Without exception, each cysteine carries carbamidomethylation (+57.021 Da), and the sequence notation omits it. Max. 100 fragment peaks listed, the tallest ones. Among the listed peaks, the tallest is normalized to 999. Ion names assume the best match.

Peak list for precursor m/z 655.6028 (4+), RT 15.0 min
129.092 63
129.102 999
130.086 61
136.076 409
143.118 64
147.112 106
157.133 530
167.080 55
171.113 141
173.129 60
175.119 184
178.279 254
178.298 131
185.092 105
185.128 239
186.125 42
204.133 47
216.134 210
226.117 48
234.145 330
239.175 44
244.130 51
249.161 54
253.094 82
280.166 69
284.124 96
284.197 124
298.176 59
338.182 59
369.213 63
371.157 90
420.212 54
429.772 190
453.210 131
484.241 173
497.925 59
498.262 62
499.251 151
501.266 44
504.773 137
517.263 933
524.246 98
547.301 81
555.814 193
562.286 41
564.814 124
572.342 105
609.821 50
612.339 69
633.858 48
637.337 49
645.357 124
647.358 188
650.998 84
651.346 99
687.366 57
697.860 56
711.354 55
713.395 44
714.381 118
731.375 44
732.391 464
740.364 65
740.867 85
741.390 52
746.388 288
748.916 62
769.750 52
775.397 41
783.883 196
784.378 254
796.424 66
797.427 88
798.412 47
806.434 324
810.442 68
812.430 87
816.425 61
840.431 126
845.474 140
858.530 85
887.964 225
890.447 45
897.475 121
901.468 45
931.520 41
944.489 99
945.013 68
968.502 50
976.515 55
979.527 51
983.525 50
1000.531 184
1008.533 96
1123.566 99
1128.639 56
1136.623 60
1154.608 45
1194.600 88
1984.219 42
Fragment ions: y1-H2O+ 129.102, y1-NH3+ 130.086, immonium Y 136.076, y1+ 147.112, a2+ 157.133, internal-PS-H2O 167.080, internal-PS 185.092, b2+ 185.128, y2-H2O+ 216.134, y2+ 234.145, internal-DK 244.130, internal-PSL-H2O 280.166, internal-PGE 284.124, internal-PSL 298.176, internal-PSLA 369.213, internal-PGES 371.157, y4+ 420.212, internal-PSLAD 484.241, y14+++ 497.925, y14+++ isotope 498.262, y5-H2O+ 499.251, internal-EDKK 501.266, y9++ 504.773, y5+ 517.263, b10-H2O++ 555.814, y10++ 562.286, b10++ 564.814, y6+ 645.357, precursor-NH3++++ 651.346, y13++ 697.860, b13++ 713.395, y7-H2O+ 714.381, y7+ 732.391, y14++ 746.388, b14++ 748.916, b7-H2O+ 796.424, b15-H2O++ 797.427, b15++ 806.434, y15++ 810.442, y22+++ 812.430, y8+ 845.474, b16++ 887.964, b8+ 901.468, b9+ 1000.531, y9+ 1008.533, y10+ 1123.566, b10+ 1128.639, y11+ 1194.600
Peptide call: ALEDKKESVKPSLADYLSKPGESK, probability 99%
Mods: none | Cleavages seen: 15 of 23 | From protein: Tudor domain-containing protein 6 (Tdrd6, F2Z429) | Residues: 1185-1208 | Protein's organism: Mus musculus | Precursor neutral mass: 2618.382 Da | Residues the ladder does not order: A1-L2, E3-S8, S12-L13, G21-E22

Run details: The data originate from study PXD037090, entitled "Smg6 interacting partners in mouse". Taxonomy: Mus musculus. The study asks how the NMD endonuclease SMG6 acts in male germ cells and whether it links to the chromatoid body and the piRNA pathway. Testis lysates from adult mice were immunoprecipitated with anti-SMG6, anti-SMG7 or rabbit IgG control, and the bound proteins were identified by mass spectrometry. Experimental condition: material: chromatoid body from testis; genotype: control (Smg6 floxed, Ngn3-Cre negative); extract: DDX4 immunoprecipitation (chromatoid body isolation). Proteins were subjected to digestion with trypsin. How were the spectra acquired? On LTQ Orbitrap Elite, using HCD.